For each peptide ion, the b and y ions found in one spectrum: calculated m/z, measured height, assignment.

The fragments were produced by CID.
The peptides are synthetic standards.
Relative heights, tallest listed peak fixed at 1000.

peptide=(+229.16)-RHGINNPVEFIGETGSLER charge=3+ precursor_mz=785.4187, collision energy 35
386.2713 / 20 [b1]
396.1983 / 60 [y7++]
404.2430 / 40 [b5++]
417.2456 / 20 [y3]
461.2644 / 240 [b6++]
481.2511 / 10 [y9++]
504.2776 / 30 [y4]
509.7908 / 190 [b7++]
523.3303 / 20 [b2]
554.7853 / 10 [y10++]
559.3250 / 260 [b8++]
561.2991 / 100 [y5]
580.3517 / 50 [b3]
619.3066 / 30 [y11++]
623.8463 / 690 [b9++]
662.3468 / 210 [y6]
668.8408 / 20 [y12++]
693.4357 / 60 [b4]
697.3806 / 630 [b10++]
717.3672 / 130 [y13++]
753.9225 / 1000 [b11++]
774.3887 / 220 [y14++]
791.3893 / 50 [y7]
807.4787 / 100 [b5]
831.4101 / 30 [y15++]
846.9546 / 130 [b13++]
848.4108 / 470 [y8]
887.9521 / 80 [y16++]
897.4785 / 140 [b14++]
916.4629 / 40 [y17++]
921.5216 / 90 [b6]
925.9892 / 50 [b15++]
961.4949 / 200 [y9]
969.5052 / 60 [b16++]
984.9923 / 50 [y18++]
1018.5744 / 20 [b7]
1026.0472 / 40 [b17++]
1090.5685 / 200 [b18++]
1108.5634 / 210 [y10]
1117.6428 / 10 [b8]
1237.6060 / 190 [y11]
1246.6854 / 40 [b9]
1336.6743 / 20 [y12]
1393.7538 / 10 [b10]
1433.7271 / 40 [y13]

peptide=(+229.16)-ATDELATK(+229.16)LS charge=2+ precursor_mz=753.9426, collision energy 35
301.2073 / 100 [b1]
374.7419 / 20 [y5++]
402.2550 / 60 [b2]
431.2840 / 90 [y6++]
517.2819 / 750 [b3]
553.3187 / 20 [y8++]
576.3918 / 130 [y3]
603.8426 / 20 [y9++]
644.8793 / 1000 [b8++]
646.3245 / 310 [b4]
677.4395 / 200 [y4]
701.4213 / 990 [b9++]
748.4766 / 50 [y5]
759.4086 / 100 [b5]
830.4457 / 180 [b6]
861.5607 / 170 [y6]
931.4934 / 80 [b7]
990.6033 / 530 [y7]
1105.6302 / 90 [y8]
1206.6779 / 140 [y9]

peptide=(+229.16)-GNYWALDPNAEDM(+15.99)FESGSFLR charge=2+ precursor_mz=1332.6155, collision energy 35
564.2979 / 40 [b3]
666.3569 / 30 [y6]
667.2901 / 10 [y11++]
750.3773 / 80 [b4]
821.4144 / 100 [b5]
934.4984 / 90 [b6]
942.4680 / 10 [y8]
1049.5254 / 1000 [b7]
1050.9702 / 400 [y18++]
1089.5034 / 70 [y9]
1204.5303 / 20 [y10]
1260.6211 / 10 [b9]
1460.7008 / 20 [b11]
1575.7277 / 80 [b12]
1615.7057 / 390 [y14]
1730.7327 / 20 [y15]
1843.8167 / 10 [y16]
1914.8538 / 10 [y17]

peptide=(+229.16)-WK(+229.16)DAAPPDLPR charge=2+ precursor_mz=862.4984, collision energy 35
272.1717 / 30 [y2]
385.2558 / 570 [y3]
416.2495 / 20 [b1]
515.8079 / 20 [b5++]
597.3355 / 20 [y5]
612.8607 / 10 [b7++]
654.8773 / 50 [y10++]
670.3741 / 110 [b8++]
694.3882 / 290 [y6]
726.9162 / 70 [b9++]
765.4254 / 70 [y7]
773.5074 / 60 [b2]
775.4426 / 30 [b10++]
836.4625 / 790 [y8]
888.5344 / 760 [b3]
951.4894 / 60 [y9]
959.5715 / 100 [b4]
1030.6086 / 470 [b5]
1127.6614 / 10 [b6]
1308.7473 / 60 [y10]
1339.7411 / 1000 [b8]
1452.8251 / 70 [b9]
1549.8779 / 30 [b10]

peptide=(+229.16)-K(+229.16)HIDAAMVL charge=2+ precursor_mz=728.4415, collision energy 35
362.2108 / 10 [y3]
476.8026 / 380 [b4++]
512.3212 / 110 [b5++]
547.8398 / 450 [b6++]
587.4281 / 30 [b1]
613.3600 / 1000 [b7++]
662.8942 / 810 [b8++]
837.5711 / 10 [b3]
869.4550 / 20 [y8]
952.5980 / 20 [b4]
1094.6722 / 20 [b6]
1225.7128 / 30 [b7]

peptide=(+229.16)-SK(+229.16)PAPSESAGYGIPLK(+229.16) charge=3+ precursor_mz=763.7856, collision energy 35
293.7099 / 20 [y3++]
376.2757 / 100 [y1]
421.7787 / 20 [b4++]
489.3598 / 30 [y2]
513.8210 / 20 [b6++]
578.3423 / 70 [b7++]
586.4125 / 1000 [y3]
621.8583 / 90 [b8++]
657.3769 / 170 [b9++]
674.4601 / 30 [b2]
675.8770 / 10 [y11++]
685.8876 / 220 [b10++]
699.4966 / 60 [y4]
724.4033 / 10 [y12++]
756.5181 / 90 [y5]
767.4193 / 40 [b11++]
795.9301 / 520 [b12++]
808.4483 / 10 [y14++]
842.5500 / 40 [b4]
852.4720 / 710 [b13++]
919.5814 / 40 [y6]
957.5405 / 20 [b15++]
976.6029 / 70 [y7]
1047.6400 / 20 [y8]
1134.6720 / 20 [y9]
1313.7466 / 10 [b9]
1370.7679 / 10 [b10]
1703.9369 / 10 [b13]

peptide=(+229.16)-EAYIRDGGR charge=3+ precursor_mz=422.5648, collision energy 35
175.1190 / 40 [y1]
232.1404 / 20 [y2]
289.1619 / 40 [y3]
337.1906 / 1000 [y6++]
359.2128 / 20 [b1]
404.1888 / 130 [y4]
430.2499 / 30 [b2]
431.7528 / 20 [b5++]
454.2408 / 50 [y8++]
489.2663 / 70 [b6++]
517.7770 / 60 [b7++]
546.2878 / 50 [b8++]
593.3132 / 50 [b3]
673.3740 / 100 [y6]

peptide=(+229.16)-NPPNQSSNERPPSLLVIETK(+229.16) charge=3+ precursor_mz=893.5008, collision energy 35
344.2131 / 130 [b1]
376.2757 / 130 [y1]
441.2659 / 20 [b2]
477.3234 / 100 [y2]
606.3660 / 110 [y3]
614.8893 / 10 [y9++]
652.3616 / 40 [b4]
663.4157 / 80 [y10++]
677.3391 / 100 [b10++]
719.4501 / 120 [y4]
725.8655 / 30 [b11++]
741.4663 / 100 [y11++]
774.3918 / 60 [b12++]
780.4202 / 180 [b5]
805.9875 / 80 [y12++]
817.9078 / 40 [b13++]
818.5185 / 110 [y5]
863.0090 / 140 [y13++]
867.4522 / 40 [b6]
874.4499 / 80 [b14++]
906.5250 / 40 [y14++]
930.9919 / 50 [b15++]
931.6025 / 70 [y6]
950.0411 / 30 [y15++]
954.4843 / 20 [b7]
980.5261 / 140 [b16++]
1014.0704 / 60 [y16++]
1037.0681 / 40 [b17++]
1044.6866 / 20 [y7]
1068.5271 / 20 [b8]
1071.0918 / 40 [y17++]
1101.5895 / 190 [b18++]
1119.6182 / 160 [y18++]
1131.7186 / 30 [y8]
1152.1133 / 70 [b19++]
1168.1445 / 1000 [y19++]
1197.5697 / 60 [b9]
1228.7714 / 50 [y9]
1325.8242 / 160 [y10]
1353.6709 / 40 [b10]
1481.9253 / 20 [y11]
1610.9679 / 30 [y12]

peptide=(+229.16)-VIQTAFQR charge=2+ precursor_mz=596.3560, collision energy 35
175.1190 / 80 [y1]
303.1775 / 40 [y2]
329.2386 / 490 [b1]
442.3227 / 330 [b2]
450.2459 / 70 [y3]
521.2831 / 60 [y4]
570.3813 / 230 [b3]
622.3307 / 220 [y5]
671.4290 / 250 [b4]
742.4661 / 620 [b5]
750.3893 / 320 [y6]
863.4734 / 1000 [y7]
889.5345 / 410 [b6]
1017.5930 / 340 [b7]

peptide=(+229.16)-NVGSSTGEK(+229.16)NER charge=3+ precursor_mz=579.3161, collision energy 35
175.1190 / 93 [y1]
344.2131 / 93 [b1]
418.2045 / 23 [y3]
443.2816 / 93 [b2]
481.2668 / 47 [y6++]
500.3030 / 93 [b3]
531.7907 / 70 [y7++]
587.3350 / 70 [b4]
618.8227 / 70 [y9++]
647.3334 / 256 [y10++]
659.8720 / 186 [b9++]
674.3671 / 70 [b5]
696.8677 / 209 [y11++]
716.8934 / 209 [b10++]
775.4623 / 70 [y4]
781.4147 / 1000 [b11++]
832.4362 / 23 [b7]
961.5264 / 93 [y6]

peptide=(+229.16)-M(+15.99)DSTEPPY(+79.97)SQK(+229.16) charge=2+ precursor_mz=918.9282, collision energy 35
376.2757 / 40 [y1]
377.2056 / 20 [b1]
492.2325 / 80 [b2]
504.3343 / 20 [y2]
514.7544 / 10 [y6++]
579.2646 / 20 [b3]
591.3663 / 40 [y3]
680.3123 / 40 [b4]
809.3549 / 600 [b5]
834.3960 / 10 [y4]
931.4488 / 80 [y5]
1028.5016 / 1000 [y6]
1246.4900 / 10 [b8]
1258.5918 / 20 [y8]
1345.6238 / 150 [y9]
1460.6508 / 20 [y10]
1461.5807 / 20 [b10]